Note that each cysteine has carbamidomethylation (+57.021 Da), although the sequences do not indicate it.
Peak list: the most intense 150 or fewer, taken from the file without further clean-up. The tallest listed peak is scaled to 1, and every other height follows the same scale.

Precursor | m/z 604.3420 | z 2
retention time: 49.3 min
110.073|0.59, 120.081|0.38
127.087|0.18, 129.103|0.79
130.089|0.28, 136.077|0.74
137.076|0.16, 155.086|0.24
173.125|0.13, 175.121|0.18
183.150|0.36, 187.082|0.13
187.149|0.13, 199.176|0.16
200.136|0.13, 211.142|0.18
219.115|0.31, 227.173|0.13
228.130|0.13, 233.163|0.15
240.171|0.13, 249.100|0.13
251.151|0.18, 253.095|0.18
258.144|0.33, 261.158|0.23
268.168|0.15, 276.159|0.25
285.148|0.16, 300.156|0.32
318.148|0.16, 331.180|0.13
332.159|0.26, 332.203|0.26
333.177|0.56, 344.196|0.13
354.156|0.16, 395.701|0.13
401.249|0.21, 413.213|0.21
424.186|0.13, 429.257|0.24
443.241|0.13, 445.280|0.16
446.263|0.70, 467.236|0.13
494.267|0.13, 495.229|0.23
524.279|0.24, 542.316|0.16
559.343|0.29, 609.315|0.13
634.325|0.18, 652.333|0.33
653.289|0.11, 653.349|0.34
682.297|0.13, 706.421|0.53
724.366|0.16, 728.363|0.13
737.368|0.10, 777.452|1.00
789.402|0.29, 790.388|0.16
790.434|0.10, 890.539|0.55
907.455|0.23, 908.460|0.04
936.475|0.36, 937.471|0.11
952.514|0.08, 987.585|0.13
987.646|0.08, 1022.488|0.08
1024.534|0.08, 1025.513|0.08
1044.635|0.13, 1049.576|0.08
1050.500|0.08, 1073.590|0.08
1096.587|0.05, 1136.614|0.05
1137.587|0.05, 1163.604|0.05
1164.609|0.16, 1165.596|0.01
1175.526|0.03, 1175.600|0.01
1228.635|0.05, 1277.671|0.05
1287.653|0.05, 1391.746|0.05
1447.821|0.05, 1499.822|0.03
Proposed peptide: YGPLAFILGEK
Match probability: 99%
PTMs: none
Monoisotopic mass: 1206.6649 Da
Explained intensity: 40%
Observed mass: 1206.669 Da
Annotated peaks:
- Imm-F, 120.08
- y1-H2O, 129.10
- Imm-Y, 136.08
- y2-H2O, 258.14
- internal GPL, 268.17
- y2, 276.16
- internal LGE, 300.16
- b3, 318.15
- y3, 333.18
- b4-H2O, 413.21
- internal LAFI, 445.28
- y4, 446.26
- y5-NH3, 542.32
- y5, 559.34
- y6, 706.42
- y7, 777.45
- y8, 890.54
- y9, 987.59
- y10, 1044.64

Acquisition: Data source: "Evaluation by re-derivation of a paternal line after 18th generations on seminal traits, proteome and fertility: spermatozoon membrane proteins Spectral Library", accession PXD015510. The specimen is from Oryctolagus cuniculus cuniculus. The sample: strain: paternal line R; material: spermatozoa. Proteolytic enzyme: trypsin. The mass spectrometer used for acquisition was TripleTOF 5600.